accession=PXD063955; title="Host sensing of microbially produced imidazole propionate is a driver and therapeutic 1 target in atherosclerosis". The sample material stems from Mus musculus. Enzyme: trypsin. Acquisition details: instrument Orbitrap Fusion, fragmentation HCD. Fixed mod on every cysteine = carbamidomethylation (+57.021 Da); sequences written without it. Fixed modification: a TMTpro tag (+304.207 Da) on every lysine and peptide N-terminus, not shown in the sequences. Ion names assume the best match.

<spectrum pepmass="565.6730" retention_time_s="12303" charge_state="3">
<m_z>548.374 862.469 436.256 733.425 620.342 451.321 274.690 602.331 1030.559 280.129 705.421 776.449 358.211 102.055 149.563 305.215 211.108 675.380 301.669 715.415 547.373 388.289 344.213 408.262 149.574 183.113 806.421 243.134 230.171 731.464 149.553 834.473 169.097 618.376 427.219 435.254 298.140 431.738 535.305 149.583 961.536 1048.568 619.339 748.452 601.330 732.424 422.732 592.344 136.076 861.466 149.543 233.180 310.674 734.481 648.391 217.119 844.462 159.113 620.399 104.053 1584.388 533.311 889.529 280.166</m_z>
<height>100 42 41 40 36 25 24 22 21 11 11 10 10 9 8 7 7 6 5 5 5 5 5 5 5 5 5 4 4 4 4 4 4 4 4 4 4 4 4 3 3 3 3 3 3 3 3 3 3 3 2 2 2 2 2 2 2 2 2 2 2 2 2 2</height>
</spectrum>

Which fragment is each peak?
E immonium at 102.055 | M immonium at 104.053 | internal-LE at 243.134 | y2^2+ at 274.690 | tag ion at 305.215 | a1 at 408.262 | internal-PSLE at 427.219 | b1 at 436.256 | y1 at 451.321 | b2 at 533.311 | y2 at 548.374 | a3 at 592.344 | b3-H2O at 602.331 | b3 at 620.342 | b4-H2O at 715.415 | b4 at 733.425 | y4 at 734.481 | a5 at 834.473 | b5-H2O at 844.462 | b5 at 862.469 | b6 at 961.536 | b7-H2O at 1030.559 | b7 at 1048.568

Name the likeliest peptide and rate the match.
MPSLEVSVPK (99%)

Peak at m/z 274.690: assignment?
At m/z 274.690: y2^2+, corresponding to the last 2 residues (PK), charge 2+.

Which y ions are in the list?
y1, y2 and y4.

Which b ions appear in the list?
b1, b2, b3, b4, b5, b6 and b7.